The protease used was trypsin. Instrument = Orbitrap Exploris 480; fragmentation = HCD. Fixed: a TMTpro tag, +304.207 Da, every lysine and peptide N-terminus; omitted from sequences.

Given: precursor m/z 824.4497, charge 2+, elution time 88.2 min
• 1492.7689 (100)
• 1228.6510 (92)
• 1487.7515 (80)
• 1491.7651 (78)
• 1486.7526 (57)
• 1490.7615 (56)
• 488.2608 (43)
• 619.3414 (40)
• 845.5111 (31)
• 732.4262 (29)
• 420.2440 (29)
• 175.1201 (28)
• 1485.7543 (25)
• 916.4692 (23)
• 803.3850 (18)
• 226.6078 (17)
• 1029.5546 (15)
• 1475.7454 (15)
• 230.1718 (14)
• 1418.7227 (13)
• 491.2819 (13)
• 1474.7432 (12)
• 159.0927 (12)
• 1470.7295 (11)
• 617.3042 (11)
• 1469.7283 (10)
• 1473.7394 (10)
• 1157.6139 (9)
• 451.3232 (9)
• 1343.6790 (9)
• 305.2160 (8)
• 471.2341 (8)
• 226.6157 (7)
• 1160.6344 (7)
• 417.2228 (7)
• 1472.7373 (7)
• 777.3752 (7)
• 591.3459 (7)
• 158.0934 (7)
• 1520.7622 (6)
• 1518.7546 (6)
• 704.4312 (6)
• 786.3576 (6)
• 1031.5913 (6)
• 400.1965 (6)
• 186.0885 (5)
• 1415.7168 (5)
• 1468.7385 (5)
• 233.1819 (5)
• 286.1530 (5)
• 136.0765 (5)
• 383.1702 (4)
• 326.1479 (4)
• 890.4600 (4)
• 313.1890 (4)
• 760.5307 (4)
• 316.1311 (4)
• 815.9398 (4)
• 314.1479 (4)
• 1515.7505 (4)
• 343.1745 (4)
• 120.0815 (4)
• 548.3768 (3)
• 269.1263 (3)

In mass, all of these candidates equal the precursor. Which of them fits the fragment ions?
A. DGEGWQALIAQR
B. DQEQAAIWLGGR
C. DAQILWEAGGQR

Best fit: C
Tally of matched b and y ions: 4 for A, 4 for B and 16 for C.

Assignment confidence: near certain
Annotation: 158.09 is y1-NH3, 159.09 is immonium W, 175.12 is y1, 186.09 is internal GQ, 286.15 is y2-NH3, 305.22 is tag ion, 313.19 is internal AQI, 314.15 is internal AGGQ, 316.13 is internal WE, 343.17 is y3-NH3, 400.20 is y4-NH3, 417.22 is y4, 420.24 is b1, 471.23 is y5-NH3, 488.26 is y5, 491.28 is b2, 591.35 is a3, 617.30 is y6, 619.34 is b3, 704.43 is a4, 732.43 is b4, 786.36 is y7-NH3, 803.39 is y7, 815.94 is prec-NH3++, 845.51 is b5, 916.47 is y8, 1029.55 is y9, 1031.59 is b6, 1157.61 is y10, 1160.63 is b7, 1228.65 is y11